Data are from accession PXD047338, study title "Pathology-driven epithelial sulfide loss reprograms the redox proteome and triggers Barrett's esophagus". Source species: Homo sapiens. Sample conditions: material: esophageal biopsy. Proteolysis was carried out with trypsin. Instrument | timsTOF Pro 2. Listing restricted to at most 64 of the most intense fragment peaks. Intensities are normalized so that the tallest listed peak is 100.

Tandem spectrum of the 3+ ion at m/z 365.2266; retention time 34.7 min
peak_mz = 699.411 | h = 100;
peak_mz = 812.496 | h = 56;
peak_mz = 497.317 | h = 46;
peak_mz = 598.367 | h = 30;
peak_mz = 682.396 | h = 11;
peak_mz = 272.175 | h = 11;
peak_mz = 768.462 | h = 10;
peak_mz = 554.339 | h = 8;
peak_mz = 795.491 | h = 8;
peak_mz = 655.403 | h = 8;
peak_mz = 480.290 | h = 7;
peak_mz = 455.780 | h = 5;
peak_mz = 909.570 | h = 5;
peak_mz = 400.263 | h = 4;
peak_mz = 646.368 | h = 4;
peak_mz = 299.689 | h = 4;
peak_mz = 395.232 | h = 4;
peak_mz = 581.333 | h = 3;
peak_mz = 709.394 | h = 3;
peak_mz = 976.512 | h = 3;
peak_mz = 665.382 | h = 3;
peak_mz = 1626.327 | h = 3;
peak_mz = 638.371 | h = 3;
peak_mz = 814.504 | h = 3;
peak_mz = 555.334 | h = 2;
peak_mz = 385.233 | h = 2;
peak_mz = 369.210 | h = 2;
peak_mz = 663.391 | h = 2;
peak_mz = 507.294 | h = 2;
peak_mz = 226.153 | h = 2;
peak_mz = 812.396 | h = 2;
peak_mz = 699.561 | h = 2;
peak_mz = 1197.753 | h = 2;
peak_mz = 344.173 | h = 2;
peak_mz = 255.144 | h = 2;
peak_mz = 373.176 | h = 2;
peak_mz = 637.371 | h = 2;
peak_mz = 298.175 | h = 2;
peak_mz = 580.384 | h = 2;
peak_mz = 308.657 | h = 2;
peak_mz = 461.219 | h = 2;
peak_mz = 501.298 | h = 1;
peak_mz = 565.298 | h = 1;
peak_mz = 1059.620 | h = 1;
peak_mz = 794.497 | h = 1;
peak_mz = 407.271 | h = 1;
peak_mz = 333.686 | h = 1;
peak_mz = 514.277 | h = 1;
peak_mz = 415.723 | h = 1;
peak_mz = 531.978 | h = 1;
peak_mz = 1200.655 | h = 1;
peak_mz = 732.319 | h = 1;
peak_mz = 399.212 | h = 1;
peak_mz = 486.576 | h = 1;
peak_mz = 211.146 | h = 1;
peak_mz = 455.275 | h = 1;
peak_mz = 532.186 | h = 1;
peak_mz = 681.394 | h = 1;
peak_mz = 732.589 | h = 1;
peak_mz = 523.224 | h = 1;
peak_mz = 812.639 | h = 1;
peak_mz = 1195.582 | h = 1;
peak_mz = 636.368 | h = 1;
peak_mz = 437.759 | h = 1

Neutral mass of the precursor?
Take the m/z, subtract 1.00728, multiply what remains by 3, and you get 1092.658 Da.

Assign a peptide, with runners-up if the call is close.
LAPLTTPKPR (prob. 99%)

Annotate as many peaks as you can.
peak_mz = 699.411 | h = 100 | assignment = y(6)+;
peak_mz = 812.496 | h = 56 | assignment = y(7)+;
peak_mz = 497.317 | h = 46 | assignment = y(4)+;
peak_mz = 598.367 | h = 30 | assignment = y(5)+;
peak_mz = 682.396 | h = 11 | assignment = y(6)-NH3+;
peak_mz = 272.175 | h = 11 | assignment = y(2)+;
peak_mz = 768.462 | h = 10 | assignment = unassigned;
peak_mz = 554.339 | h = 8 | assignment = unassigned;
peak_mz = 795.491 | h = 8 | assignment = unassigned;
peak_mz = 655.403 | h = 8 | assignment = unassigned;
peak_mz = 480.290 | h = 7 | assignment = y(4)-NH3+;
peak_mz = 455.780 | h = 5 | assignment = unassigned;
peak_mz = 909.570 | h = 5 | assignment = unassigned;
peak_mz = 400.263 | h = 4 | assignment = y(3)+;
peak_mz = 646.368 | h = 4 | assignment = unassigned;
peak_mz = 299.689 | h = 4 | assignment = y(5)++;
peak_mz = 395.232 | h = 4 | assignment = unassigned;
peak_mz = 581.333 | h = 3 | assignment = y(5)-NH3+;
peak_mz = 709.394 | h = 3 | assignment = unassigned;
peak_mz = 976.512 | h = 3 | assignment = unassigned;
peak_mz = 665.382 | h = 3 | assignment = unassigned;
peak_mz = 1626.327 | h = 3 | assignment = unassigned;
peak_mz = 638.371 | h = 3 | assignment = unassigned;
peak_mz = 814.504 | h = 3 | assignment = unassigned;
peak_mz = 555.334 | h = 2 | assignment = unassigned;
peak_mz = 385.233 | h = 2 | assignment = unassigned;
peak_mz = 369.210 | h = 2 | assignment = unassigned;
peak_mz = 663.391 | h = 2 | assignment = unassigned;
peak_mz = 507.294 | h = 2 | assignment = unassigned;
peak_mz = 226.153 | h = 2 | assignment = internal PK;
peak_mz = 812.396 | h = 2 | assignment = unassigned;
peak_mz = 699.561 | h = 2 | assignment = unassigned;
peak_mz = 1197.753 | h = 2 | assignment = unassigned;
peak_mz = 344.173 | h = 2 | assignment = unassigned;
peak_mz = 255.144 | h = 2 | assignment = y(2)-NH3+;
peak_mz = 373.176 | h = 2 | assignment = unassigned;
peak_mz = 637.371 | h = 2 | assignment = unassigned;
peak_mz = 298.175 | h = 2 | assignment = unassigned;
peak_mz = 580.384 | h = 2 | assignment = unassigned;
peak_mz = 308.657 | h = 2 | assignment = unassigned;
peak_mz = 461.219 | h = 2 | assignment = unassigned;
peak_mz = 501.298 | h = 1 | assignment = unassigned;
peak_mz = 565.298 | h = 1 | assignment = unassigned;
peak_mz = 1059.620 | h = 1 | assignment = unassigned;
peak_mz = 794.497 | h = 1 | assignment = y(7)-H2O+;
peak_mz = 407.271 | h = 1 | assignment = unassigned;
peak_mz = 333.686 | h = 1 | assignment = unassigned;
peak_mz = 514.277 | h = 1 | assignment = unassigned;
peak_mz = 415.723 | h = 1 | assignment = unassigned;
peak_mz = 531.978 | h = 1 | assignment = unassigned;
peak_mz = 1200.655 | h = 1 | assignment = unassigned;
peak_mz = 732.319 | h = 1 | assignment = unassigned;
peak_mz = 399.212 | h = 1 | assignment = unassigned;
peak_mz = 486.576 | h = 1 | assignment = unassigned;
peak_mz = 211.146 | h = 1 | assignment = unassigned;
peak_mz = 455.275 | h = 1 | assignment = y(8)++;
peak_mz = 532.186 | h = 1 | assignment = unassigned;
peak_mz = 681.394 | h = 1 | assignment = y(6)-H2O+;
peak_mz = 732.589 | h = 1 | assignment = unassigned;
peak_mz = 523.224 | h = 1 | assignment = unassigned;
peak_mz = 812.639 | h = 1 | assignment = unassigned;
peak_mz = 1195.582 | h = 1 | assignment = unassigned;
peak_mz = 636.368 | h = 1 | assignment = unassigned;
peak_mz = 437.759 | h = 1 | assignment = unassigned